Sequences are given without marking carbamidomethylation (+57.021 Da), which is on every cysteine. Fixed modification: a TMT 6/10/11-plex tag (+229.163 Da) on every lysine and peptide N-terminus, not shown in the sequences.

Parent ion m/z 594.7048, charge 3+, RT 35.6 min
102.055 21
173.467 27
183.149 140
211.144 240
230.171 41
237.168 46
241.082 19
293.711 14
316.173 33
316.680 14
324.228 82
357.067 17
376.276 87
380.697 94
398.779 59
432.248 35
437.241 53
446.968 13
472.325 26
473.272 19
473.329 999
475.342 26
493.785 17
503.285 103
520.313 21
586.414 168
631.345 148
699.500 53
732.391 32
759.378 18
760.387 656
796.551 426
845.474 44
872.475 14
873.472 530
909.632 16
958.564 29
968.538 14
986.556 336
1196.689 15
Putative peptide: MAAQELLPLLPK
Conf.: very high
Mods: only the fixed ones; Elemental formula: C77[13C]8H146N16[15N]2O20S; Precursor error: +2.0 ppm; Matched intensity: 91%; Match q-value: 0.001; Source protein: Calcium-transporting ATPase (CHLRE_12g505350v5, A0A2K3D2Z5); Location: 638-649; Protein's organism: Chlamydomonas reinhardtii; Neutral mass: 1781.093 Da
Marked peaks:
376.276  y1
473.329  y2
237.168  y2++
586.414  y3
293.711  y3++
699.500  y4
796.551  y5
398.779  y5++
909.632  y6
432.248  b2
503.285  b3
631.345  b4
760.387  b5
873.472  b6
986.556  b7
1196.689  b9
968.538  b7-H2O
732.391  a5
845.474  a6
958.564  a7
183.149  LP-CO internal
211.144  LP internal
324.228  LLP internal
102.055  imm E
230.171  whole tag

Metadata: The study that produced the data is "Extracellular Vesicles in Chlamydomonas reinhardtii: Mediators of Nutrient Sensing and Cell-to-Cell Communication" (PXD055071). Taxon: Chlamydomonas reinhardtii. For digestion, trypsin was used. Precursors were fragmented using HCD; instrument: Orbitrap Fusion.